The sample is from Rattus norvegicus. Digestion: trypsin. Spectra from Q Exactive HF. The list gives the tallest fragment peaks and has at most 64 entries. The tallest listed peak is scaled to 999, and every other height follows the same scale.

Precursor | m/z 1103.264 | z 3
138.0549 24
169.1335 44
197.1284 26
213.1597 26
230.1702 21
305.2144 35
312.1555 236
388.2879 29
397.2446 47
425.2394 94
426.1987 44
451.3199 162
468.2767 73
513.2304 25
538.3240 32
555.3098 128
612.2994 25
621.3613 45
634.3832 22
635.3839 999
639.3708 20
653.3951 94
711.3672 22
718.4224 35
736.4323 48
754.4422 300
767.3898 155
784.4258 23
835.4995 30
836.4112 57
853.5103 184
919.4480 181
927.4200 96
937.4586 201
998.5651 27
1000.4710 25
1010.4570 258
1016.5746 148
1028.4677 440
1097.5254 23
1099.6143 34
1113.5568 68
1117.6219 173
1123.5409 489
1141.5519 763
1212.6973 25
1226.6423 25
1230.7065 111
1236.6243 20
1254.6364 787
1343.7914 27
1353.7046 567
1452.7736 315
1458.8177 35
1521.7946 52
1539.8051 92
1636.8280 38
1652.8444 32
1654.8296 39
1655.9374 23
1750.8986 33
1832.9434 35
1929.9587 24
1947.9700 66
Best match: (tmtpro)-YSPDC(cam)TIIVVSNPVDILTYVTW(ox)K(tmtpro) (confidence 0.90)
Matched intensity: 89%
Bond coverage: 20 of 22
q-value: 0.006
Source protein: L-lactate dehydrogenase B chain (Ldhb, P42123)
Protein positions: 128-150
Taxon: Rattus norvegicus
Order not fixed by the main ion series: P3-D4, N12-P13
Fragment matches: 635.3839 y(2)-H2O | 1254.6364 b(8) | 1141.5519 b(7) | 1353.7046 b(9) | 1123.5409 b(7)-H2O | 1028.4677 b(6) | 1452.7736 b(10) | 754.4422 y(3) | 1010.4570 b(6)-H2O | 312.1555 int. PVD | 853.5103 y(4) | 1117.6219 y(6) | 451.3199 y(1) | 767.3898 b(4) | 1016.5746 y(5) | 555.3098 b(2) | 1230.7065 y(7) | 927.4200 b(5) | 653.3951 y(2) | 425.2394 int. PVDI | 1539.8051 b(11) | 468.2767 b(1) | 1113.5568 a(7) | 1947.9700 b(15)-NH3 | 1521.7946 b(11)-H2O | 736.4323 y(3)-H2O | 426.1987 int. NPVD | 169.1335 int. PV-CO | 1636.8280 b(12)-NH3 | 305.2144 intact tag | 1458.8177 y(9) | 1832.9434 b(14)-NH3 | 1099.6143 y(6)-H2O | 1750.8986 b(13) | 538.3240 int. PVDIL | 835.4995 y(4)-H2O | 998.5651 y(5)-H2O | 1343.7914 y(8) | 197.1284 int. PV | 213.1597 int. IV | 1226.6423 a(8) | 1000.4710 a(6) | 1212.6973 y(7)-H2O | 639.3708 int. PVDILT | 1236.6243 b(8)-H2O